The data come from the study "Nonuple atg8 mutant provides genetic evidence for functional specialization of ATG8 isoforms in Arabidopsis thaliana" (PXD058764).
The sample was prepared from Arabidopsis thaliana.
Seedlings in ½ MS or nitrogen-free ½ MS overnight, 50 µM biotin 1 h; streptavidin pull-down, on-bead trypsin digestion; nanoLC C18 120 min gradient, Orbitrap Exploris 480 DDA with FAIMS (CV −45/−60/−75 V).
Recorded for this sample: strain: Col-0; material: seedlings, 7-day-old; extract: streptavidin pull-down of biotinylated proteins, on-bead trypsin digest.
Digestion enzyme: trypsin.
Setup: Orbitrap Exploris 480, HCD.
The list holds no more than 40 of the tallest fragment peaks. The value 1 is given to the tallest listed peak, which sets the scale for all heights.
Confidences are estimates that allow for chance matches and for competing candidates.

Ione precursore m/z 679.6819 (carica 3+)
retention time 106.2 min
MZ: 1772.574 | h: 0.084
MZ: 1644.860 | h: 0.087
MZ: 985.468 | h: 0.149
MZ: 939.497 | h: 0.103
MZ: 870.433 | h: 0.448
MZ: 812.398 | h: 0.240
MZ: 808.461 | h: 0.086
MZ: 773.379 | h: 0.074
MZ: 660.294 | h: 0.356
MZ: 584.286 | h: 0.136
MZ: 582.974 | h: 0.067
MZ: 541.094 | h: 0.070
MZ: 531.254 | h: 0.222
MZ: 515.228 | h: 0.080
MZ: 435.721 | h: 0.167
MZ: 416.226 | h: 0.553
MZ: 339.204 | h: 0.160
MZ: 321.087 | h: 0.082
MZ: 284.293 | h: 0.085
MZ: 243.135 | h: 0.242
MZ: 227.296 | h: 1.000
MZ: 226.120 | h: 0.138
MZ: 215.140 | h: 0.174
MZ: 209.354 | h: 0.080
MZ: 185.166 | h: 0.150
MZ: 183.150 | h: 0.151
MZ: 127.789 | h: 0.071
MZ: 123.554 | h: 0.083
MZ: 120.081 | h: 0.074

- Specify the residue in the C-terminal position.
  R, that is, arginine.

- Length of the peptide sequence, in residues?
  It contains 18 residues.

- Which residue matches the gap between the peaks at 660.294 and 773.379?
  The difference is 113.085, which corresponds to leucine or isoleucine (L/I), residue mass 113.084.

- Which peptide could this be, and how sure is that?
  EIIPQLNMIDPIEN[Deamidated]GPSR (0.99)

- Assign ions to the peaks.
  215.140 = a2; 226.120 = int PQ; 243.135 = b2; 339.204 = int IPQ; 416.226 = y4; 435.721 = y8(2+); 531.254 = y5; 584.286 = int PQLNM; 660.294 = y6; 773.379 = y7; 808.461 = b7; 870.433 = y8; 939.497 = b8; 985.468 = y9

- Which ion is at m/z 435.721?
  m/z 435.721 represents y8(2+), namely the last 8 residues (PIENGPSR), charge 2+.

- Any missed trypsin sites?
  No site was missed.

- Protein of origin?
  1-Cys peroxiredoxin PER1 (PER1, O04005), residues 105 to 122; the same sequence is also encoded elsewhere (other genes: 1).